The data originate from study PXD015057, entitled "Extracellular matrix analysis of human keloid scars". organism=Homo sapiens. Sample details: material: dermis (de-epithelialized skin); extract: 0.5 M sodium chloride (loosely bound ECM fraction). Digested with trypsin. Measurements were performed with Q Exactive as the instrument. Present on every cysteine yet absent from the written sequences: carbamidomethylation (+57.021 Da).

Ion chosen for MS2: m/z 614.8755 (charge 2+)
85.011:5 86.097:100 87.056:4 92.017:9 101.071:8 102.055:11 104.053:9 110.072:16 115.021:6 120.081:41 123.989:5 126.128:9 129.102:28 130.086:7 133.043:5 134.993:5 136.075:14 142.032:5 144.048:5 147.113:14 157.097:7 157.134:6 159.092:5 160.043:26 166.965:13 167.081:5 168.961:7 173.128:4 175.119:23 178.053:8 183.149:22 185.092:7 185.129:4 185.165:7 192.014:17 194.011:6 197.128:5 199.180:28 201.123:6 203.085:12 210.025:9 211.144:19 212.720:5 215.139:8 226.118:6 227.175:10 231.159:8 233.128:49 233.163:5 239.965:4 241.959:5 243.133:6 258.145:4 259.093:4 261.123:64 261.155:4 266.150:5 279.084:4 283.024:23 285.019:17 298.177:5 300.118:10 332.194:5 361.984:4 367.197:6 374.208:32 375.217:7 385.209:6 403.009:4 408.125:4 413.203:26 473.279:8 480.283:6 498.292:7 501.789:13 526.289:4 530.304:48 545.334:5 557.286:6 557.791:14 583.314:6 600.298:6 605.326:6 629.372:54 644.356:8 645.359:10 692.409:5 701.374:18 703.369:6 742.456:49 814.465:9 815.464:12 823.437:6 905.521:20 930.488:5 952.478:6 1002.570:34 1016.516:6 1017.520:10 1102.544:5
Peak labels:
175.119: y1 +R
473.279: y4 +VAQ
530.304: y5 +G
629.372: y6 +V
742.456: y7 +I
905.521: y8 +Y
1002.570: y9 +P
501.789: y9²⁺
227.175: b2 +LL
199.180: a2
374.208: int. LPY
86.097: imm. L/I
101.071: imm. Q
136.075: imm. Y
Proposed peptide: LLPYIVGVAQR
Match confidence: high, 99%
Molecular formula: C58H97N15O14 | Explained intensity: 34% | Observed mass: 1227.736 Da